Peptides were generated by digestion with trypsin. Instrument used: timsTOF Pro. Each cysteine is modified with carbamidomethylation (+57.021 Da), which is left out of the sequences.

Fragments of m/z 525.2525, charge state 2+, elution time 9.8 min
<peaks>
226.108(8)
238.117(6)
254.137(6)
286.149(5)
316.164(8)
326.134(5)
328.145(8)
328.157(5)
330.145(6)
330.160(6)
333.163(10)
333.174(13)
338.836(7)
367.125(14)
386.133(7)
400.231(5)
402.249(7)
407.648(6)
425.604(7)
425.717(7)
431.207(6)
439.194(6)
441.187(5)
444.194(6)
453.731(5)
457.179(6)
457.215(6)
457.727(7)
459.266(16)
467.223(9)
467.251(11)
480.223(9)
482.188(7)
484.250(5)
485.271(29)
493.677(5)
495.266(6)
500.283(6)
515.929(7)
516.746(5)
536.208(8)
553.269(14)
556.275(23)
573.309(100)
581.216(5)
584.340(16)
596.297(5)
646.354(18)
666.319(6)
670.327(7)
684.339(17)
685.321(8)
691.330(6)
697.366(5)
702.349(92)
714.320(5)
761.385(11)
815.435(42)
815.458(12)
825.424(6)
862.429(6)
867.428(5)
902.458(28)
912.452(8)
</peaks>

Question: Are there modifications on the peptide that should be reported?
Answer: Yes, list oxidation on M1.

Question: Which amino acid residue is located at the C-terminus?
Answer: The residue is arginine (R).

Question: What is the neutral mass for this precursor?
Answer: The m/z less the proton mass (1.00728), all multiplied by 2, is 1048.490 Da.

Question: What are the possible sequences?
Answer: M(ox)SLENGGVAR
Probability correct: 0.99

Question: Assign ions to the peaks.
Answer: y4 = 402.249, y5 = 459.266, y6 = 573.309, y7 = 702.349, y8 = 815.435, y9 = 902.458, y7-H2O = 684.339, y7-NH3 = 685.321, b3-H2O = 330.145, parent-NH3^2 = 516.746

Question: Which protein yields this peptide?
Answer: Inter-alpha-trypsin inhibitor heavy chain H3-like (LOC113055482, A0A6P6KZC9, Carassius auratus), residues 421 to 430; the same sequence is also encoded elsewhere (other genes: 26).

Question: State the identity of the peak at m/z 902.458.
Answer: For m/z 902.458, the assignment is y9: the last 9 residues (SLENGGVAR), charge 1+.

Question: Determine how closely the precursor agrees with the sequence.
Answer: The mass error is -6.4 ppm, as the calculated m/z is 525.2558.

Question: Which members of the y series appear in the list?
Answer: y4, y5, y6, y7, y8 and y9.